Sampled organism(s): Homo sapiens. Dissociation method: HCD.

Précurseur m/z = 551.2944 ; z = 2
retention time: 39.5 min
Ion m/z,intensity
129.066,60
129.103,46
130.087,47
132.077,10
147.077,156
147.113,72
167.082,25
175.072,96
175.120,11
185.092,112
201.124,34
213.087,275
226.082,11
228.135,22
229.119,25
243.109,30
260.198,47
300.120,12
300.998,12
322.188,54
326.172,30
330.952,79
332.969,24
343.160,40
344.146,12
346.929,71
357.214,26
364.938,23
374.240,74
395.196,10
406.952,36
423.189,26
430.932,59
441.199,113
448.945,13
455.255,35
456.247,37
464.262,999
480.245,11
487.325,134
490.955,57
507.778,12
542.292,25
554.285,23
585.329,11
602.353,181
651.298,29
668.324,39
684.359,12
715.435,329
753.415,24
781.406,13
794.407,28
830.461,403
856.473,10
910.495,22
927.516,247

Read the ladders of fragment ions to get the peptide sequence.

A precursor at m/z 551.2944 with charge 2+ means a neutral mass of 1100.574 Da.

The y series goes from the C-terminus, and its starting value is water plus a proton (19.018):
y1 147.113: +128.095 = K
y2 260.198: +113.085 = L/I
y3 374.240: +114.042 = N
y4 487.325: +113.085 = L/I
y5 602.353: +115.028 = D
y6 715.435: +113.082 = L/I
y7 830.461: +115.026 = D
y8 927.516: +97.055 = P
Difference between MH+ and the last y ion: 174.07 = maybe S + S

So far the sequence reads [gap 174.07]PDLDLNLK, with masses in place of the unread parts. L stands for leucine or isoleucine, which have the same mass.

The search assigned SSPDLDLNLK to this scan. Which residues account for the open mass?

174.07 Da is SS, whose residues add up to 174.064.
Calculated mass 1100.571 Da; observed 1100.574 Da.

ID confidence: 0.99
Marked peaks: 129.10 y1-H2O, 130.09 y1-NH3, 147.08 a2, 147.11 y1, 167.08 int SP-H2O, 175.07 b2, 185.09 int SP, 201.12 int DL-CO, 213.09 int PD, 228.14 int LN, 229.12 int DL, 260.20 y2, 300.12 int SPD, 326.17 int PDL, 343.16 int DLN, 344.15 int DLD, 357.21 y3-NH3, 374.24 y3, 441.20 int PDLD, 455.26 y8-H2O++, 456.25 int LDLN, 464.26 y8++, 487.33 y4, 507.78 y9++, 542.29 parent-H2O++, 554.29 int PDLDL, 585.33 y5-NH3, 602.35 y5, 668.32 int PDLDLN, 715.44 y6, 830.46 y7, 910.50 y8-NH3, 927.52 y8